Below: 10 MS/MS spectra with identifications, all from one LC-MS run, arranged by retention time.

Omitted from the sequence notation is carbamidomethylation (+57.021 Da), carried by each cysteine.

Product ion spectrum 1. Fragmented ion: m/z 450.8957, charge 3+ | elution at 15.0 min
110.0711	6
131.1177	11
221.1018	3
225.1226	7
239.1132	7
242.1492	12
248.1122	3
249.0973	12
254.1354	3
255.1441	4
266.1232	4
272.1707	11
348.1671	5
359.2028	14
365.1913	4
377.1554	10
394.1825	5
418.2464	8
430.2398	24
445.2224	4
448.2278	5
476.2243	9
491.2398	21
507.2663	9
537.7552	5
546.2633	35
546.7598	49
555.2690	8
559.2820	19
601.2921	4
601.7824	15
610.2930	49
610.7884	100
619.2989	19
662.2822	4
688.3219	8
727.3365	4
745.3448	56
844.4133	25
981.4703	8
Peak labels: {"y11-NH3 2+": 610.79, "y7": 745.34, "y11-H2O 2+": 610.29, "y10-NH3 2+": 546.76, "y10-H2O 2+": 546.26, "y8": 844.41, "y4": 430.24, "y9 2+": 491.24, "y11 2+": 619.30, "y5": 559.28, "y3": 359.20, "b2": 242.15, "y2": 272.17, "b4": 507.27, "y10 2+": 555.27, "y9": 981.47, "y6": 688.32, "b2-NH3": 225.12, "imm(H)": 110.07, "internal-QQH": 394.18, "internal-QHV": 365.19, "p-NH3 3+": 445.22, "y2-NH3": 255.14, "y7-H2O": 727.34, "internal-QH": 266.12, "b4 2+": 254.14}
Call: IQQHVGEEASPR (99%)
Chemical formula: C56H91N19O20; Stretches of unproven order: P11-R12

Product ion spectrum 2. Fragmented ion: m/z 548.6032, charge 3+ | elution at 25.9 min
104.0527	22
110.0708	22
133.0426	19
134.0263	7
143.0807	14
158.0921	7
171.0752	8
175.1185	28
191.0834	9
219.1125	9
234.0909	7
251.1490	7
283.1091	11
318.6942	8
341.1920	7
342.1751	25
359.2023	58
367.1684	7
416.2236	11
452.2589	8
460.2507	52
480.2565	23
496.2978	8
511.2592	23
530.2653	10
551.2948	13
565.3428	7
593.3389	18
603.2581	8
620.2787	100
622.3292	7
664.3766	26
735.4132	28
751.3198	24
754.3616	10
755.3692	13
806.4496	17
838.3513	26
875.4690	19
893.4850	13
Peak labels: {"y5": 620.28, "y3": 359.20, "y4": 460.25, "b7": 735.41, "y1": 175.12, "b6": 664.38, "y7": 838.35, "y3-NH3": 342.18, "y6": 751.32, "b4": 480.26, "imm(H)": 110.07, "imm(M)": 104.05, "b9-H2O": 875.47, "imm(C(cam))": 133.04, "b5": 593.34, "b8": 806.45, "internal-AA": 143.08, "b9": 893.49, "a4": 452.26, "y5-NH3": 603.26, "a5": 565.34, "y1-NH3": 158.09, "internal-HL": 251.15, "y3-H2O": 341.19, "internal-TQH": 367.17}
Call: LTQHLAAASMCTPSR (99%)
Chemical formula: C67H114N22O22S2; Stretches of unproven order: L1-H4, P13-S14

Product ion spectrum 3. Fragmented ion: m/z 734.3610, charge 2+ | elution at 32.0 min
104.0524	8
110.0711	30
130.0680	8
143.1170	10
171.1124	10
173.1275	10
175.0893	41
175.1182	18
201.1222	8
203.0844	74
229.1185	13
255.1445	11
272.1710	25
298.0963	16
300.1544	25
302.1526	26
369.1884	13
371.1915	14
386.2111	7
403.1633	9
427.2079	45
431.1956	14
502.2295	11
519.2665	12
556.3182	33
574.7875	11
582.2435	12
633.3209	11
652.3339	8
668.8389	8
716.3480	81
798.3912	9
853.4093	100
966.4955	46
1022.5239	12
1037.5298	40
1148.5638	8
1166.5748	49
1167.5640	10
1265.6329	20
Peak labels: {"y7": 853.41, "y6": 716.35, "b2": 203.08, "y10": 1166.57, "y8": 966.50, "y7 2+": 427.21, "a2": 175.09, "y9": 1037.53, "y5": 556.32, "imm(H)": 110.07, "b3": 302.15, "y2": 272.17, "internal-AVE": 300.15, "y11": 1265.63, "y1": 175.12, "internal-HC": 298.10, "b4": 431.20, "internal-AVEA": 371.19, "internal-VE": 229.12, "y3-NH3": 369.19, "y9 2+": 519.27, "y11 2+": 633.32, "y2-NH3": 255.14, "b5": 502.23, "y10-H2O 2+": 574.79, "internal-AV": 171.11, "internal-AV-CO": 143.12, "imm(M)": 104.05, "y10-H2O": 1148.56, "y12 2+": 668.84, "internal-VE-CO": 201.12, "y3": 386.21}
Call: MAVEALHCGLNPR (99%)
Chemical formula: C61H102N20O18S2; Stretches of unproven order: G9-L10

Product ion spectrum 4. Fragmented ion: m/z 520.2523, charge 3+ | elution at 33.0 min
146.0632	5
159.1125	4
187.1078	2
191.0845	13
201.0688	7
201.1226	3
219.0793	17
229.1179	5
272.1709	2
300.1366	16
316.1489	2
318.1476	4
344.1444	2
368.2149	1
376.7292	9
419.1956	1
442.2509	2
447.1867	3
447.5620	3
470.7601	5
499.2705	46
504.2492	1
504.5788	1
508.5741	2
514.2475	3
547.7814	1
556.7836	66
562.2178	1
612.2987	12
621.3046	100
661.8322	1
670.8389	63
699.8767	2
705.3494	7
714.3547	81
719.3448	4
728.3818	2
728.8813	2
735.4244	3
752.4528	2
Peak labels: {"y12 2+": 621.30, "y14 2+": 714.35, "y11 2+": 556.78, "y13 2+": 670.84, "y10 2+": 499.27, "b2": 219.08, "b3-H2O": 300.14, "a2": 191.08, "y12-H2O 2+": 612.30, "y7 2+": 376.73, "b2-H2O": 201.07, "y14-H2O 2+": 705.35, "y9 2+": 470.76, "internal-VE": 229.12, "internal-SV-CO": 159.11, "b3": 318.15, "internal-VE-CO": 201.12, "p-H2O 3+": 514.25, "y13 3+": 447.56, "y7-NH3": 735.42, "b4": 447.19, "internal-SV": 187.11, "y7": 752.45, "y8 2+": 442.25, "internal-SVE": 316.15, "y2": 272.17, "internal-VED": 344.14, "b5": 562.22, "y13-H2O 2+": 661.83, "y7-NH3 2+": 368.21, "y11-H2O 2+": 547.78, "a4": 419.20}
Call: MSVEDGGMPGLGRPR (99%)
Chemical formula: C63H107N21O21S2; Stretches of unproven order: P9-R13, P14-R15

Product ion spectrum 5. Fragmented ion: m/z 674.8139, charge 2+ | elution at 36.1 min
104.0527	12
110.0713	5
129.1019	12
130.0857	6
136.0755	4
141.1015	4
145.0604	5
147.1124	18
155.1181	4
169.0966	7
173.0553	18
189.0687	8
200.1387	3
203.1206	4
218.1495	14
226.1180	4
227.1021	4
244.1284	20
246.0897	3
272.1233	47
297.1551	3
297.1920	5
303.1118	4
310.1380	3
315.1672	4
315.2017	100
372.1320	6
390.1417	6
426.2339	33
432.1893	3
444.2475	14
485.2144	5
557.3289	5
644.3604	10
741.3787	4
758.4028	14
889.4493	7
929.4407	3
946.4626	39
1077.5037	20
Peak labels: {"y3": 315.20, "b3": 272.12, "y9": 946.46, "y4-H2O": 426.23, "y10": 1077.50, "a3": 244.13, "y1": 147.11, "b2": 173.06, "y2": 218.15, "y7": 758.40, "y4": 444.25, "imm(M)": 104.05, "y1-H2O": 129.10, "y6": 644.36, "internal-MG": 189.07, "internal-PA": 169.10, "y8": 889.45, "y1-NH3": 130.09, "internal-GMNS": 390.14, "y3-H2O": 297.19, "y5": 557.33, "a2": 145.06, "internal-EP": 227.10, "internal-NSI": 315.17, "internal-PA-CO": 141.10, "y7-NH3": 741.38, "internal-GMN": 303.11, "y2-H2O": 200.14, "internal-NSI-H2O": 297.16, "y9-NH3": 929.44, "internal-MN": 246.09}
Call: DGVMGMNSIEPAK (99%)
Chemical formula: C55H93N15O20S2; Stretches of unproven order: D1-G2

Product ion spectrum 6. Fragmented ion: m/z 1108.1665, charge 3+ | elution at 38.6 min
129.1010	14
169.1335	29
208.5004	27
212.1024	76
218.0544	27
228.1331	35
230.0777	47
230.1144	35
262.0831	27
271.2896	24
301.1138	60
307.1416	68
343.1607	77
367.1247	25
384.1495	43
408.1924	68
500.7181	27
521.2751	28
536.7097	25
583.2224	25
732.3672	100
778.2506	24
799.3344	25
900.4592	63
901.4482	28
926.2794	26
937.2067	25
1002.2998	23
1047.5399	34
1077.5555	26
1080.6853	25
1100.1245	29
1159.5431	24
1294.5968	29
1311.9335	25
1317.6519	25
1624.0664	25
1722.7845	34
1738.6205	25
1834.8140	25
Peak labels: {"y6": 732.37, "b3": 343.16, "y3": 408.19, "y2": 307.14, "y8": 900.46, "internal-NDA": 301.11, "b2": 228.13, "y9": 1047.54, "y11": 1294.60, "y4": 521.28, "y1-H2O": 129.10}
Call: INDATQEPVNCTNYTAHVSCFPAPNITCK (90%)
Chemical formula: C140H216N40O48S3; Stretches of unproven order: I1-N2, A4-V18, S19-C20, P22-A23, P24-N25, C28-K29

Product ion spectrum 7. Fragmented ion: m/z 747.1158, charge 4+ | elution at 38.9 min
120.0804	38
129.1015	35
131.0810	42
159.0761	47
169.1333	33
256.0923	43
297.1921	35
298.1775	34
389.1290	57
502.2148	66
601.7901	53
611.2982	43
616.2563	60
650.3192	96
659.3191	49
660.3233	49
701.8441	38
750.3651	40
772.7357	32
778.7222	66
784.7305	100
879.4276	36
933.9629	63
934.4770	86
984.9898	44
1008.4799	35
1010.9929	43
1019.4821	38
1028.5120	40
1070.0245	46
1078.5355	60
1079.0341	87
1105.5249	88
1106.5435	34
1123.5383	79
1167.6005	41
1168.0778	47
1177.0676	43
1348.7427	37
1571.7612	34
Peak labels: {"y12-H2O 2+": 650.32, "y10-H2O": 1105.52, "y21-NH3 2+": 1079.03, "y10": 1123.54, "b5": 502.21, "y18-H2O 2+": 933.96, "b6": 616.26, "y21-H2O 2+": 1078.54, "b4": 389.13, "y11-H2O 2+": 601.79, "y12 2+": 659.32, "b2": 159.08, "y19-NH3 2+": 984.99, "b3-H2O": 256.09, "a2": 131.08, "y20-NH3 2+": 1028.51, "imm(F)": 120.08, "y8-H2O": 879.43, "internal-PAK": 297.19, "y1-H2O": 129.10, "y9-H2O": 1008.48, "internal-PVT": 298.18}
Call: GTDDLNPVTSTPAKPSSPPPEFSFNTPGK (90%)
Chemical formula: C132H201N33O46; Stretches of unproven order: G1-T2, P7-S17, P20-K29

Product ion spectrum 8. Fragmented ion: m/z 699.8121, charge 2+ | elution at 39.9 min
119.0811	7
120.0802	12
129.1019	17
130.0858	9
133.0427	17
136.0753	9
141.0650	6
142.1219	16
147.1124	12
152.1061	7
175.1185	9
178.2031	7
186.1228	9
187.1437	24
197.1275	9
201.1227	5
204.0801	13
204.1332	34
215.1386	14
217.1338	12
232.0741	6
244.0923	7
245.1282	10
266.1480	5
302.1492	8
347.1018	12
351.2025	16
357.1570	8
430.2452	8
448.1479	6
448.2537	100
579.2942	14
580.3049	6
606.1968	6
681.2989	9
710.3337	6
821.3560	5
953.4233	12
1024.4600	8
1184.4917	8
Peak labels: {"y4": 448.25, "y2": 204.13, "a2": 187.14, "y1-H2O": 129.10, "imm(C(cam))": 133.04, "y3": 351.20, "y5": 579.29, "b2": 215.14, "internal-CA-CO": 204.08, "internal-PF-CO": 217.13, "imm(F)": 120.08, "y1": 147.11, "internal-CAD": 347.10, "y8": 953.42, "internal-PF": 245.13, "y1-NH3": 130.09, "y2-H2O": 186.12, "b2-H2O": 197.13, "y10": 1184.49, "y9": 1024.46, "internal-PFG": 302.15, "b3-H2O": 357.16, "y4-H2O": 430.25, "internal-DQ": 244.09, "internal-CA": 232.07, "y6": 710.33, "internal-TCAD": 448.15}
Call: LTCADQMMPFGK (99%)
Chemical formula: C59H95N15O18S3; Stretches of unproven order: L1-T2, D5-Q6

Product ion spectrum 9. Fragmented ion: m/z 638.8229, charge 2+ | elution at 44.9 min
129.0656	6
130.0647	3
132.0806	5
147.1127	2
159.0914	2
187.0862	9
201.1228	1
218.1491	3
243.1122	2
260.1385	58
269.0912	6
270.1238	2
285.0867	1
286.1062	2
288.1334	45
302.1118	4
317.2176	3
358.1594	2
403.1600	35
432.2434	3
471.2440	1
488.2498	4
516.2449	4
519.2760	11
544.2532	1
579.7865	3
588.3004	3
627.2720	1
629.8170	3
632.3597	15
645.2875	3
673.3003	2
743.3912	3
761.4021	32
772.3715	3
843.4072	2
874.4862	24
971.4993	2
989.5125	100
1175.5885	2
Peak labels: {"y9": 989.51, "y5 2+": 260.14, "b2": 288.13, "b3": 403.16, "y7": 761.40, "y8": 874.49, "y6": 632.36, "y5": 519.28, "internal-WD": 302.11, "a4": 488.25, "b4": 516.24, "y2": 218.15, "y4": 432.24, "y10-NH3 2+": 579.79, "y3": 317.22, "y10 2+": 588.30, "y7-H2O": 743.39, "b5": 645.29, "p-H2O 2+": 629.82, "y9-H2O": 971.50, "y10": 1175.59, "y1": 147.11, "internal-DIE": 358.16, "b2-H2O": 270.12, "imm(W)": 159.09, "b5-H2O": 627.27, "internal-DIEL": 471.24, "y2-NH3": 201.12}
Call: TWDIELSDVAK (99%)
Chemical formula: C57H89N13O20; Stretches of unproven order: none

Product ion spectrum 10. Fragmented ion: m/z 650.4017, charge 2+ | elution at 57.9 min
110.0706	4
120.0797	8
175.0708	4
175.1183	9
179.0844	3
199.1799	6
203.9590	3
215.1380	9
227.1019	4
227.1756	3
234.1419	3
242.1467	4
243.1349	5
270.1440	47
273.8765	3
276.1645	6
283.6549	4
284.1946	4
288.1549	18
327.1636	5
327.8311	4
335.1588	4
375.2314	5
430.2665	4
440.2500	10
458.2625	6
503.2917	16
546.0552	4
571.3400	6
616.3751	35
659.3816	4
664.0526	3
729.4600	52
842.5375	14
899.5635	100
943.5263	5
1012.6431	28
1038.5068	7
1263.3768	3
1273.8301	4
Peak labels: {"y8": 899.56, "y6": 729.46, "b3-H2O": 270.14, "y5": 616.38, "y9": 1012.64, "b3": 288.15, "y4": 503.29, "y7": 842.54, "b5-H2O": 440.25, "y1": 175.12, "b5": 458.26, "y2": 276.16, "internal-LL-CO": 199.18, "b6": 571.34, "y3": 375.23, "internal-LQ": 242.15, "a5": 430.27, "internal-LLG": 284.19, "b2": 175.07, "internal-LL": 227.18}
Call: SSLLGILLQVTR (99%)
Chemical formula: C58H106N16O17; Stretches of unproven order: none

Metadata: Fragmentation type: HCD. The peptides are synthetic standards.